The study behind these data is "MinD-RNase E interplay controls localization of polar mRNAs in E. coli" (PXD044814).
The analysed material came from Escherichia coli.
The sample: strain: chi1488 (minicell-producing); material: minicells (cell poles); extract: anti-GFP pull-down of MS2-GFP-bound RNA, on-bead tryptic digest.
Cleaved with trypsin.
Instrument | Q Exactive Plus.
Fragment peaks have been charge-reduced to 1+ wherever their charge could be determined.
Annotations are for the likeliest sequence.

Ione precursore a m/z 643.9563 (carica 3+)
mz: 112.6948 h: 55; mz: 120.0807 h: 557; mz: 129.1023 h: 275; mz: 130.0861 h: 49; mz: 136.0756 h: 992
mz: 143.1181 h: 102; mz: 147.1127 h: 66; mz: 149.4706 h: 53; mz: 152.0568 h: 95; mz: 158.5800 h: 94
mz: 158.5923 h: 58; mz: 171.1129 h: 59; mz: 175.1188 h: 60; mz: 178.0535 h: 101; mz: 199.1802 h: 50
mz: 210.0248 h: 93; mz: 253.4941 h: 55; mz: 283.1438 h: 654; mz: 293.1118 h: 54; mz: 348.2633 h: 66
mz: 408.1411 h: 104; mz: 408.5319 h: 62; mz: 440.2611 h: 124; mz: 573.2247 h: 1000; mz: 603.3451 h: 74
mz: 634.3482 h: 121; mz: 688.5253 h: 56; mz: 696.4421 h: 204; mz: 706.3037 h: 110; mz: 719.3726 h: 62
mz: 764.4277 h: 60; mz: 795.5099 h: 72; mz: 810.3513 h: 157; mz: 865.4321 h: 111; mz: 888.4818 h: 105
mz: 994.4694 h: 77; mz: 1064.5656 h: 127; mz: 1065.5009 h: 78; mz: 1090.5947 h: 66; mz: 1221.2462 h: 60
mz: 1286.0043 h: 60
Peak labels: 147.1127 (y1 +K) | 603.3451 (y6) | 865.4321 (y8 +FD) | 994.4694 (y9 +E) | 1065.5009 (y10 +A) | 810.3513 (y14²⁺) | 129.1023 (y1-H2O) | 130.0861 (y1-NH3) | 283.1438 (a2) | 293.1118 (YE internal) | 120.0807 (imm F) | 136.0756 (imm Y)
Top hit: YFYEDFAEFDADAAKK (90%)
Chemical formula: C91H120N18O29 | Precursor error: +0.1 ppm | Intensity explained: 49% | Protein: Glutamate--tRNA ligase (gltX, Q8XBN2) | Position in protein: 363-378 | Protein's organism: Escherichia coli | Measured neutral mass: 1928.847 Da | Order taken from the database: Y1-F2, Y3-F6, F9-D10, A11-K15